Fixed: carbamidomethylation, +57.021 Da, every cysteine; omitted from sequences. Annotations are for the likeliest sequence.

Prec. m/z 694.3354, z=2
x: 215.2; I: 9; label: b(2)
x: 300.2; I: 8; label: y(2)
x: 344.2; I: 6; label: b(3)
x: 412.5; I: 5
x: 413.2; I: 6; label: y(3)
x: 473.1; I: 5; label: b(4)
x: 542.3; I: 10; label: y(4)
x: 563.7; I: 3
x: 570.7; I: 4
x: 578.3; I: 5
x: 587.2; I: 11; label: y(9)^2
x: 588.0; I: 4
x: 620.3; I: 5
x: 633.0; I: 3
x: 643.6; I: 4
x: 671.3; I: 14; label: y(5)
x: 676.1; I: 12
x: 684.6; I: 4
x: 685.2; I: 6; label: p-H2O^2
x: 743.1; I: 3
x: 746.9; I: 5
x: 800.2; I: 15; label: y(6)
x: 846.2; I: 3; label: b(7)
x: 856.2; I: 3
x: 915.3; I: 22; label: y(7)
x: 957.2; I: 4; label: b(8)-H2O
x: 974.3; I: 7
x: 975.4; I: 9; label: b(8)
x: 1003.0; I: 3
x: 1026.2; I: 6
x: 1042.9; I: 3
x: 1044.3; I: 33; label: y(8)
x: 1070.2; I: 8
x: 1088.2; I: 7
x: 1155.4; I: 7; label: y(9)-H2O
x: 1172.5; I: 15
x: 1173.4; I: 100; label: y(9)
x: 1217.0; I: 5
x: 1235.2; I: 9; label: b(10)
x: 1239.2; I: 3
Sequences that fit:
1) TLEEDEEELFK[+6.0201] (firm, 99%)
Explained intensity: 70% | Bond coverage: 9 of 10 | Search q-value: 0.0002 | Protein's organism: Mus musculus

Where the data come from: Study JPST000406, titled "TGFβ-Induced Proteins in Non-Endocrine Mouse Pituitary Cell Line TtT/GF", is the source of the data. In terms of species, the sample is from Mus musculus. Recorded for this sample: strain: TtT/GF; material: cultured cells; silac mix: vehicle (light) and SB431542 TGFβ receptor I inhibitor (heavy); fraction: fraction 1. Cleavage enzyme: trypsin. Acquisition instrument: LTQ Orbitrap. MS2 resolution: low (0.5 m/z tolerance).